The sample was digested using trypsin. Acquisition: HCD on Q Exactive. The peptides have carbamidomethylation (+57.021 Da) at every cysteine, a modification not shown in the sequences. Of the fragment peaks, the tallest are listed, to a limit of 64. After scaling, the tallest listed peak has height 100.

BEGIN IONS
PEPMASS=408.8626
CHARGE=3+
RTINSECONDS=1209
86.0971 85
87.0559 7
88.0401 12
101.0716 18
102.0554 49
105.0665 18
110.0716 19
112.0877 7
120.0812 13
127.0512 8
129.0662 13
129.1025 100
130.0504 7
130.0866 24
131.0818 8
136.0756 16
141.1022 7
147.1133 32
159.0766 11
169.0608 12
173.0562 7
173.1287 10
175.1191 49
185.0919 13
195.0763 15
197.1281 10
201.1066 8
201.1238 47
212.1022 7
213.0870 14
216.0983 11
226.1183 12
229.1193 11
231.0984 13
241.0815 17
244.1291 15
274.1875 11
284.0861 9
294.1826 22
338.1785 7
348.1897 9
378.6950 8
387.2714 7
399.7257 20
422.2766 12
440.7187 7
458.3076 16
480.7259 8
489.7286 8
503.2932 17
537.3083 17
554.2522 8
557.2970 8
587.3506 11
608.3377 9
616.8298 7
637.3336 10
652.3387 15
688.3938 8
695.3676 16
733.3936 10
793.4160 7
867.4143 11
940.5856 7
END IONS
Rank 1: VEEGDSADKFK
Probability: 0.99
Could also be: -
Formula: C52H81N13O21; Error: -0.8 ppm; Intensity explained: 39%; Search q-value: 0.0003; Residues the ladder does not order: V1-E2, G4-D5
Fragment matches:
| m/z | ion |
|---|---|
| 129.10 | y1-H2O |
| 102.06 | imm(E) |
| 201.12 | a2 |
| 147.11 | y1 |
| 130.09 | y1-NH3 |
| 294.18 | y2 |
| 537.31 | y4 |
| 695.37 | y6 |
| 120.08 | imm(F) |
| 88.04 | imm(D) |
| 422.28 | y3 |
| 867.41 | y8 |
| 229.12 | b2 |
| 608.34 | y5 |
| 348.19 | y6 2+ |
| 554.25 | y10-H2O 2+ |
| 489.73 | y9-H2O 2+ |